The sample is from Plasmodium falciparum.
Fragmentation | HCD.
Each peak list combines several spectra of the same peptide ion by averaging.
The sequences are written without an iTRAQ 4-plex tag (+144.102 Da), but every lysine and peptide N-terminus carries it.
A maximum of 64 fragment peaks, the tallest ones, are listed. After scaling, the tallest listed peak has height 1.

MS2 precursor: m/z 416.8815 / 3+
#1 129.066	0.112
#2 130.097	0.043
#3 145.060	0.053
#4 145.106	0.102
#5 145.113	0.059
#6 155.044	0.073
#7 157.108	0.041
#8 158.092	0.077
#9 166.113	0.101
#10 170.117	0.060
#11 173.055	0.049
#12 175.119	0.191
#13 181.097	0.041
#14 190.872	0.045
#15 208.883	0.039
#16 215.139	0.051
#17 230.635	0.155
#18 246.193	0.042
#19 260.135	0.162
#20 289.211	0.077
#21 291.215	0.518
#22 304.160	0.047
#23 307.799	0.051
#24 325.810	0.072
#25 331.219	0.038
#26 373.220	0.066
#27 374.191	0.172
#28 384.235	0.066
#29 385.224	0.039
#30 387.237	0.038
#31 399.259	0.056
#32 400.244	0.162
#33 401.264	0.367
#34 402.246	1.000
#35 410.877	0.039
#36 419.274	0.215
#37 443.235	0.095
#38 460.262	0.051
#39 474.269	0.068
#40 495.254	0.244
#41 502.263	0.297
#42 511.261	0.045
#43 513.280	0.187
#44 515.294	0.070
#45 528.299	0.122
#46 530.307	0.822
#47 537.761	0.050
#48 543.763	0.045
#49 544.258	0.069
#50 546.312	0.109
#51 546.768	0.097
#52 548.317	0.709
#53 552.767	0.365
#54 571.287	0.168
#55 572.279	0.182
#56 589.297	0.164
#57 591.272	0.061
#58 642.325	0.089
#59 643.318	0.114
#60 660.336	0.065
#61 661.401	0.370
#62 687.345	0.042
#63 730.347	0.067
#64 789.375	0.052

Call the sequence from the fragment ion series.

Precursor at m/z 416.8815 and 3+, hence neutral mass 1247.623 Da.

In the y series, reading runs from the C-terminus and begins at water plus a proton (19.018):
y1 175.119: +156.101 = R
y2 331.219: +156.100 = R
y3 460.262: +129.043 = E
How far from the last y ion to MH+? 788.37 = a gap that this step does not resolve

The b series is read from the N-terminus and starts from a proton (1.007):
b1 260.135: +259.128 = D with the terminal +144.10
b2 373.220: +113.085 = L/I
b3 502.263: +129.043 = E
b4 589.297: +87.034 = S
b5 660.336: +71.039 = A
b6 789.375: +129.039 = E
From the final b ion to the whole peptide (MH+ minus water): 441.24 = a gap that this step does not resolve

It matches DLESAEERR, which is 1247.623 Da by calculation. These steps cannot tell L from I.

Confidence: very strong
Annotation: 175.119: y_1, 331.219: y_2, 166.113: y_2++, 460.262: y_3, 230.635: y_3++, 374.191: y_6++, 495.254: y_8++, 260.135: b_1, 373.220: b_2, 502.263: b_3, 589.297: b_4, 660.336: b_5, 789.375: b_6, 537.761: b_8++, 157.108: y_1-H2O, 158.092: y_1-NH3, 443.235: y_3-NH3, 572.279: y_4-NH3, 643.318: y_5-NH3, 730.347: y_6-NH3, 571.287: b_4-H2O, 642.325: b_5-H2O, 474.269: a_3, 410.877: precursor-H2O+++, 145.106: whole tag